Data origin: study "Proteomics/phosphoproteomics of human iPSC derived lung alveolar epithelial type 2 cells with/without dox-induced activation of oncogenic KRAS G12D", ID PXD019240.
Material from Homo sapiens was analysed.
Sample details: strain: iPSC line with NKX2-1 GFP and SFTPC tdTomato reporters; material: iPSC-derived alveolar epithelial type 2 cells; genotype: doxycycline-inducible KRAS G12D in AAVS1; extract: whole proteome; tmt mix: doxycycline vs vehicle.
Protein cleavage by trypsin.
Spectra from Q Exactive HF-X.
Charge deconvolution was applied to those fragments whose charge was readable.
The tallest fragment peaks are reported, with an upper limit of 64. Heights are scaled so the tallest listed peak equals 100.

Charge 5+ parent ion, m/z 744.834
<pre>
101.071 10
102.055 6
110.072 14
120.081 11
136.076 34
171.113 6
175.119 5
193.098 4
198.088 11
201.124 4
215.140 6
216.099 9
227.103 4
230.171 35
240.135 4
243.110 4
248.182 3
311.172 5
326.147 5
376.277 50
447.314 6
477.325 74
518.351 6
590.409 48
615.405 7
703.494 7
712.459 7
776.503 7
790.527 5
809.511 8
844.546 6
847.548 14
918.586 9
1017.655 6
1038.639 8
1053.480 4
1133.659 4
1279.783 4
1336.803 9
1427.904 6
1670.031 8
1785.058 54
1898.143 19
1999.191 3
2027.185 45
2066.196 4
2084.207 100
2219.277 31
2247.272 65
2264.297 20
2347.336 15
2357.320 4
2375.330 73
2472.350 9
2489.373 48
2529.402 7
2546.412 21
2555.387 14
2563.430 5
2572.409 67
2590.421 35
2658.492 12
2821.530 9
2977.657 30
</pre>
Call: [+229.1629]-WAK[+229.1629]PK[+229.1629]ELEDLEGYQNTIVAGSLITK[+229.1629] (0.99)
Formula: C159[13C]16H283N35[15N]4O48 | Calculated mass: 3719.1321 Da | Matched intensity: 80% | Bond coverage: 19 of 24 | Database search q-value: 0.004 | Measured neutral mass: 3719.134 Da | Order not shown by the fragments: W1-K3, P4-E6, L7-E8
Marked peaks: immonium Q at 101.071, immonium E at 102.055, immonium Y at 136.076, int VA at 171.113, int NT-H2O at 198.088, int SL at 201.124, int TI at 215.140, int NT at 216.099, intact tag at 230.171, int QN at 243.110, y1 at 376.277, y2 at 477.325, y3 at 590.409, y4 at 703.494, y5 at 790.527, b3 at 844.546, y6 at 847.548, y7 at 918.586, y8 at 1017.655, b6 at 1427.904, b8 at 1670.031, b9 at 1785.058, b10 at 1898.143, a11 at 1999.191, b11 at 2027.185, b12-H2O at 2066.196, b12 at 2084.207, a13 at 2219.277, b13 at 2247.272, a14 at 2347.336, b14-H2O at 2357.320, b14 at 2375.330, b15-NH3 at 2472.350, b15 at 2489.373, b16-H2O at 2572.409, b16 at 2590.421